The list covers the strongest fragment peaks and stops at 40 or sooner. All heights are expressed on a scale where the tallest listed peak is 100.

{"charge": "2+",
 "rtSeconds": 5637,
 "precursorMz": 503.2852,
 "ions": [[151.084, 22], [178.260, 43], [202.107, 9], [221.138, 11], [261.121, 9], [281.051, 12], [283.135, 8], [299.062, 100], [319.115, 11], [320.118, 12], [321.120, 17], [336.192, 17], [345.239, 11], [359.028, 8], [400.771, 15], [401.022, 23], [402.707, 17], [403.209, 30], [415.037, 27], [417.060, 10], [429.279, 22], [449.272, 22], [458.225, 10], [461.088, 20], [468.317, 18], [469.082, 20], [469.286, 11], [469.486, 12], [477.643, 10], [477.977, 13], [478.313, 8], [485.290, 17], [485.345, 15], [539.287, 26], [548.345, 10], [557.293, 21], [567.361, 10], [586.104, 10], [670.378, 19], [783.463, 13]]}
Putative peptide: SELQVLLGF [99%]
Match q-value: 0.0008; Neutral mass: 1004.556 Da; Residues whose order the peaks leave open: S1-Q4, G8-F9
Annotated peaks:
| m/z | ion |
|---|---|
| 336.192 | y3 |
| 449.272 | y4 |
| 458.225 | b4 |
| 539.287 | b5-H2O |
| 548.345 | y5 |
| 557.293 | b5 |
| 670.378 | b6 |
| 783.463 | b7 |

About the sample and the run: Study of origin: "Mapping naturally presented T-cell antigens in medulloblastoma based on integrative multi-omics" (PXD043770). Sample origin: Homo sapiens. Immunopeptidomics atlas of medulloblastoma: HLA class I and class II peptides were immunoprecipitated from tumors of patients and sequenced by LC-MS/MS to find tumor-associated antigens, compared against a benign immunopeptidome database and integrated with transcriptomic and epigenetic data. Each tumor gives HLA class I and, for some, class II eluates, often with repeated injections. Recorded for this sample: material: brain tumor tissue; clinical group: medulloblastoma; extract: HLA class I immunoprecipitation (W6/32). Keep in mind that nobody digested this sample with a protease before measuring it. Spectra were acquired by CID fragmentation; the instrument was Orbitrap Fusion Lumos.